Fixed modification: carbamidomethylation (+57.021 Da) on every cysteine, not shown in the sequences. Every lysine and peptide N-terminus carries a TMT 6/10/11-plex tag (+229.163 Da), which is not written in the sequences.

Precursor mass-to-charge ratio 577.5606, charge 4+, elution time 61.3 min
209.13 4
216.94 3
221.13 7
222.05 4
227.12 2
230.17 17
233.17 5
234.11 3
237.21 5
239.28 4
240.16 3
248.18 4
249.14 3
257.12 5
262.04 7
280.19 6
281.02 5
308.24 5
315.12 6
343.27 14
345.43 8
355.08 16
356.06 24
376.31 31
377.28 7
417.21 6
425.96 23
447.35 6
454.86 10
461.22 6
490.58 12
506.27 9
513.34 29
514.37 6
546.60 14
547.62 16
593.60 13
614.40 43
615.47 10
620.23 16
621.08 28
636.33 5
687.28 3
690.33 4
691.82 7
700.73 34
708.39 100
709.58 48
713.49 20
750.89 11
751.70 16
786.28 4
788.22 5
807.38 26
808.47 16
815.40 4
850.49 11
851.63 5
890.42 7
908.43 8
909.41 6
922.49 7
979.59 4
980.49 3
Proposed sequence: IYSDVTCFLEHVTHK
Probability: 0.99
Calculated monoisotopic mass: 2306.2135 Da
Mass error: -0.1 ppm
Protein match: Alpha-mannosidase 2 (Man2a1, P27046)
Position in protein: 835-849
Neutral mass: 2306.213 Da
Stretches of unproven order: S3-D4, F8-L9
Peak assignments:
209.13 4 ?
216.94 3 ?
221.13 7 ?
222.05 4 ?
227.12 2 ?
230.17 17 ?
233.17 5 ?
234.11 3 ?
237.21 5 ?
239.28 4 ?
240.16 3 ?
248.18 4 ?
249.14 3 ?
257.12 5 ?
262.04 7 ?
280.19 6 ?
281.02 5 ?
308.24 5 ?
315.12 6 ?
343.27 14 b_1
345.43 8 ?
355.08 16 ?
356.06 24 ?
376.31 31 y_1
377.28 7 y_1 iso1
417.21 6 ?
425.96 23 y_5^2+
447.35 6 ?
454.86 10 b_6^2+
461.22 6 ?
490.58 12 y_6^2+
506.27 9 b_2
513.34 29 y_2
514.37 6 y_2 iso1
546.60 14 ?
547.62 16 ?
593.60 13 ?
614.40 43 y_3
615.47 10 y_3 iso1
620.23 16 y_8^2+
621.08 28 ?
636.33 5 ?
687.28 3 ?
690.33 4 b_4-H2O
691.82 7 ?
700.73 34 y_9^2+
708.39 100 b_4
709.58 48 b_4 iso1
713.49 20 y_4
750.89 11 y_10^2+
751.70 16 ?
786.28 4 ?
788.22 5 ?
807.38 26 b_5
808.47 16 b_5 iso1
815.40 4 ?
850.49 11 y_5
851.63 5 y_5 iso1
890.42 7 ?
908.43 8 b_6
909.41 6 b_6 iso1
922.49 7 ?
979.59 4 y_6
980.49 3 y_6 iso1

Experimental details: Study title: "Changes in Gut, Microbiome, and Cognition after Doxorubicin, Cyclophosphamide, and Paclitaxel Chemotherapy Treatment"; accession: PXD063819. In terms of species, the sample is from Mus musculus. Mice were treated with chemotherapy (doxorubicin, cyclophosphamide and paclitaxel) to relate intestinal inflammation, gut microbiome changes and cognitive changes. Proteins were quantified in one TMT multiplex combining treated and control samples, split into basic-pH super-fractions. Enzyme used for proteolysis: trypsin. Instrument | Orbitrap Eclipse. MS2 resolution: low (0.5 m/z tolerance).